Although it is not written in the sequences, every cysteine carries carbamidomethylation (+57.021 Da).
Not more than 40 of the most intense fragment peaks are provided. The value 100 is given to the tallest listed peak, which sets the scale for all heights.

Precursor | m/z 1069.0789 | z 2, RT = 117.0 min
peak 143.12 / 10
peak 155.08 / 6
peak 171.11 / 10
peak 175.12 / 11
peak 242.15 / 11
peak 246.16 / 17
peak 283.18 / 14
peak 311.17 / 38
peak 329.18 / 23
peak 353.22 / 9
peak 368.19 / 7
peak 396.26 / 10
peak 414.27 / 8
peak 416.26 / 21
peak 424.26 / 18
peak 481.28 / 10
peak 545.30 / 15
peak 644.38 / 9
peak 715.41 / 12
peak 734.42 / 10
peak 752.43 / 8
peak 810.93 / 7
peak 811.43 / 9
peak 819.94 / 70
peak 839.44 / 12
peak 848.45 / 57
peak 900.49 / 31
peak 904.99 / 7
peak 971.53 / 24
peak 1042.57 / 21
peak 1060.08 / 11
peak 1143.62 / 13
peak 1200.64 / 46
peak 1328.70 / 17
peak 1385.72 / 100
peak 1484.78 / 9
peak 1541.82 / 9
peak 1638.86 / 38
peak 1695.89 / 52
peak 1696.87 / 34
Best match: GLASIGPGVGQGTAAGQAVEGIAR
Confidence: almost certain
Calculated monoisotopic mass: 2136.1287 Da; Measured neutral mass: 2136.143 Da; Specificity: one end was not made by the enzyme; Order not shown by the fragments: G1-L2, G16-Q17, G21-I22
Peaks accounted for: y1 at 175.12 | y2 at 246.16 | y4 at 416.26 | y5 at 545.30 | y6 at 644.38 | y7 at 715.41 | y9 at 900.49 | y10 at 971.53 | y11 at 1042.57 | y12 at 1143.62 | y13 at 1200.64 | y14 at 1328.70 | y15 at 1385.72 | y16 at 1484.78 | y17 at 1541.82 | y18 at 1638.86 | y18++ at 819.94 | y19 at 1695.89 | y19++ at 848.45 | y20++ at 904.99 | b2 at 171.11 | b3 at 242.15 | b4 at 329.18 | b9 at 752.43 | y18-H2O++ at 810.93 | y18-NH3++ at 811.43 | y19-H2O++ at 839.44 | b4-H2O at 311.17 | b5-H2O at 424.26 | b6-H2O at 481.28 | b9-H2O at 734.42 | a2 at 143.12 | precursor-H2O++ at 1060.08 | internal-GP at 155.08

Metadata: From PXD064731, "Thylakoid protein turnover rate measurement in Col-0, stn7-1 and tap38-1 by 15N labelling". The sample analysed here came from Arabidopsis thaliana. Conditions of this sample: strain: Col-0; genotype: wild type; treatment: 15N metabolic labelling. The digesting enzyme was trypsin. Run on Orbitrap Exploris 240, fragmented with HCD.